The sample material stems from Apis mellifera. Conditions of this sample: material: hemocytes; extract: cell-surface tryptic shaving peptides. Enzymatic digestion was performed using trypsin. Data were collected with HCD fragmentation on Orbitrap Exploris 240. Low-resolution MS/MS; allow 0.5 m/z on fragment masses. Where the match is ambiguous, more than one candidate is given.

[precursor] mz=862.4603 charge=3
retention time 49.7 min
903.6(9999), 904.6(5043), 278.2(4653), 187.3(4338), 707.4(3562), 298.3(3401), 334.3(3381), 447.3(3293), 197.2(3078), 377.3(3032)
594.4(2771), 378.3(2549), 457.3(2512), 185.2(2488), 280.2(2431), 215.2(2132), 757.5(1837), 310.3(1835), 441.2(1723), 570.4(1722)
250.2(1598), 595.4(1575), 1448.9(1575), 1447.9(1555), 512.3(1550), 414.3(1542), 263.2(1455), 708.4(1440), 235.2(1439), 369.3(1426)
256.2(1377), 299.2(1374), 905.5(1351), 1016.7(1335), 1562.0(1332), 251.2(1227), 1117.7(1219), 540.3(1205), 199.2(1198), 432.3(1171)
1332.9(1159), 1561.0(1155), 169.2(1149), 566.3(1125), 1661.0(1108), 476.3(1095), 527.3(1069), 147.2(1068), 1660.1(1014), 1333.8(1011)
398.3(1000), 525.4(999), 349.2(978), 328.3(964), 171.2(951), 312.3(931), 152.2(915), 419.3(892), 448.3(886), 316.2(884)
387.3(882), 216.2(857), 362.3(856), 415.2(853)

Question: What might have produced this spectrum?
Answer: {"LTTAYNYVVIDSQTIPVHIFYK": "99%"}

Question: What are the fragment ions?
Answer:
903.6 y7+
904.6 y7+ M+1
187.3 a2+
707.4 y5+
298.3 b3-H2O+
197.2 b2-H2O+
457.3 y3+
215.2 b2+
757.5 y19+++
310.3 y2+
570.4 y4+
1448.9 y12+ M+1
1447.9 y12+
414.3 b7++
708.4 y5+ M+1
369.3 b4-H2O+
1016.7 y8+
1562.0 y13+ M+1
1117.7 y9+
1332.9 y11+
1561.0 y13+
1661.0 y14+ M+1
147.2 y1+
1660.1 y14+
1333.8 y11+ M+1
316.2 b3+
387.3 b4+